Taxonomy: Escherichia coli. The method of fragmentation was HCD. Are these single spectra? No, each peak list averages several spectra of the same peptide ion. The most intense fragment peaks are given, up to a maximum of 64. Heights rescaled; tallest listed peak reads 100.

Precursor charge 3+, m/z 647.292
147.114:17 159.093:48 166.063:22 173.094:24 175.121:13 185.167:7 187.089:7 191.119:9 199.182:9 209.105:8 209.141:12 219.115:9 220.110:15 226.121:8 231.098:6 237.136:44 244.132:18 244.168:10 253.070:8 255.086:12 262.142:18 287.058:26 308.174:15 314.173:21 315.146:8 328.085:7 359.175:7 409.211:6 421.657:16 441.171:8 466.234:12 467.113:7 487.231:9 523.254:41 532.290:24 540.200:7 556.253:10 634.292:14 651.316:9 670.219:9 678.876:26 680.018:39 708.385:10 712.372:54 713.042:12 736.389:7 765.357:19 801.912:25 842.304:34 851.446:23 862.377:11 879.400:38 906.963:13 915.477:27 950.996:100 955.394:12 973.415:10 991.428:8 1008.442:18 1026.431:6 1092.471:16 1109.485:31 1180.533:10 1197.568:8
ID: TAWQC(cam)LATENNQGGFDK
ID confidence: almost certain, 99%
Modifications: carbamidomethylation on C5
Molecular formula: C82H122N24O29S
Monoisotopic mass: 1938.8530 Da
Share of listed intensity explained: 33%
Bond coverage: 14 of 16
Residues whose order the peaks leave open: T1-A2, C5-L6
Fragment annotation: 147.114 (y1), 159.093 (imm W), 173.094 (b2), 244.132 (y2-H2O), 262.142 (y2), 359.175 (b3), 409.211 (y3), 466.234 (y4), 487.231 (b4), 523.254 (y5), 634.292 (y6-NH3), 651.316 (y6), 765.357 (y7), 862.377 (y8-NH3), 879.400 (y8), 991.428 (y9-NH3), 1008.442 (y9), 1092.471 (y10-NH3), 1109.485 (y10), 1180.533 (y11)